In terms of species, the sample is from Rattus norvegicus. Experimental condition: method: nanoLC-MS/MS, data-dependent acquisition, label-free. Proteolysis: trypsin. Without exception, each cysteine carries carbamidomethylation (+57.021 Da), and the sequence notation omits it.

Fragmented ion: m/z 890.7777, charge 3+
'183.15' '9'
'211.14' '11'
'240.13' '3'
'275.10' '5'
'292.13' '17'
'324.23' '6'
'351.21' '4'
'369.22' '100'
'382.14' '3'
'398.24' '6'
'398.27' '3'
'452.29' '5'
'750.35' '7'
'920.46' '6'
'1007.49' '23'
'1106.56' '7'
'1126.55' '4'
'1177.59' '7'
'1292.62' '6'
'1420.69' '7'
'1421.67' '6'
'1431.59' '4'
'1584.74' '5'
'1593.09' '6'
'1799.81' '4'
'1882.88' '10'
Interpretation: YQKPIIQSEYGADAVSGLHEDPPR
Chance of being right: 90%
Chemical formula: C118H180N32O39
Calculated monoisotopic mass: 2669.3085 Da
Matched intensity: 80%
Backbone bonds with an ion: 9 of 23
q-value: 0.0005
Protein: Beta-glucuronidase (Gusb, P06760)
Residues: 528-551
Observed mass: 2669.311 Da
Residues the ladder does not order: Y1-Q2, K3-Q7, S8-A12, G17-L18, H19-D21, P22-R24
Fragment ions:
'183.15' '9' "int PI-CO"
'211.14' '11' "int PI"
'240.13' '3' "unknown"
'275.10' '5' "b_2-NH3"
'292.13' '17' "b_2"
'324.23' '6' "int PII"
'351.21' '4' "y_3-H2O"
'369.22' '100' "y_3"
'382.14' '3' "int HED"
'398.24' '6' "unknown"
'398.27' '3' "unknown"
'452.29' '5' "int PIIQ"
'750.35' '7' "y_6"
'920.46' '6' "y_8"
'1007.49' '23' "y_9"
'1106.56' '7' "y_10"
'1126.55' '4' "unknown"
'1177.59' '7' "y_11"
'1292.62' '6' "y_12"
'1420.69' '7' "unknown"
'1421.67' '6' "unknown"
'1431.59' '4' "unknown"
'1584.74' '5' "unknown"
'1593.09' '6' "unknown"
'1799.81' '4' "y_17"
'1882.88' '10' "unknown"